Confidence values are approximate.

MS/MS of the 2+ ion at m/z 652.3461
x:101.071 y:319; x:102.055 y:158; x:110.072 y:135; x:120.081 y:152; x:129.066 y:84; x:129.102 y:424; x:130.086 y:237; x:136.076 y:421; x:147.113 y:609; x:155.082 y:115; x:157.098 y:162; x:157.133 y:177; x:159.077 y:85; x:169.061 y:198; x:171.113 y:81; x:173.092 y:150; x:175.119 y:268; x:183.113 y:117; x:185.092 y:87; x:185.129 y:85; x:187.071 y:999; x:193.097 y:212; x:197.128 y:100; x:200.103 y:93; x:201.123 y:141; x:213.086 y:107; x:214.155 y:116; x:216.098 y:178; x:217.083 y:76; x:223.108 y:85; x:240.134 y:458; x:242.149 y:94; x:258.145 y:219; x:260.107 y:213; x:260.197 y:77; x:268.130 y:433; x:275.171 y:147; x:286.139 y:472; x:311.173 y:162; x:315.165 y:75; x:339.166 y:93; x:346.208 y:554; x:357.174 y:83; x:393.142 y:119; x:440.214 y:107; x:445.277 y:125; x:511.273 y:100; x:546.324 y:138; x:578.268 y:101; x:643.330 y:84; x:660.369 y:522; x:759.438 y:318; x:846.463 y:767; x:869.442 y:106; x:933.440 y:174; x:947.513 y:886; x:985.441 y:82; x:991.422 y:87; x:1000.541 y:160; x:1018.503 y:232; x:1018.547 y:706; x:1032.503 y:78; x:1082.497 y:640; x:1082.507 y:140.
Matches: {"EGVATSVNTVAQK": "99%"}
Modified residues: none
Monoisotopic mass: 1302.6779 Da
Precursor error: -0.2 ppm
Explained intensity: 66%
Bond coverage: 11 of 12
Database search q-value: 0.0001
Protein match: Gamma1b-synuclein (sncga, Q568R9)
Species: Danio rerio
Neutral mass: 1302.678 Da
Assignments: 101.071 [imm(Q)] | 102.055 [a1+] | 129.102 [y1-H2O+] | 130.086 [y1-NH3+] | 147.113 [y1+] | 155.082 [internal AT-H2O] | 157.098 [internal GV] | 159.077 [a2+] | 169.061 [b2-H2O+] | 171.113 [internal VA] | 173.092 [internal AT] | 183.113 [internal TV-H2O] | 187.071 [b2+] | 200.103 [internal AQ] | 201.123 [internal TV] | 216.098 [internal NT] | 258.145 [a3+] | 268.130 [b3-H2O+] | 275.171 [y2+] | 286.139 [b3+] | 315.165 [internal VNT] | 339.166 [b4-H2O+] | 346.208 [y3+] | 357.174 [b4+] | 440.214 [b5-H2O+] | 445.277 [y4+] | 546.324 [y5+] | 660.369 [y6+] | 759.438 [y7+] | 846.463 [y8+] | 947.513 [y9+] | 1000.541 [y10-H2O+] | 1018.547 [y10+]

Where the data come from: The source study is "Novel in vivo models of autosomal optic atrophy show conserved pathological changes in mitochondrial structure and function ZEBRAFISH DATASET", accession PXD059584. The material is from Danio rerio. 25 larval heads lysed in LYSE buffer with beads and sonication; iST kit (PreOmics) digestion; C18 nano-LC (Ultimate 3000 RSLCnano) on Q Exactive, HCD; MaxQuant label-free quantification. Experimental condition: material: larval heads. Protease: trypsin. Note that the instrument was Q Exactive. Multiply charged fragments may be listed at their singly charged m/z, since the data were charge-deconvoluted.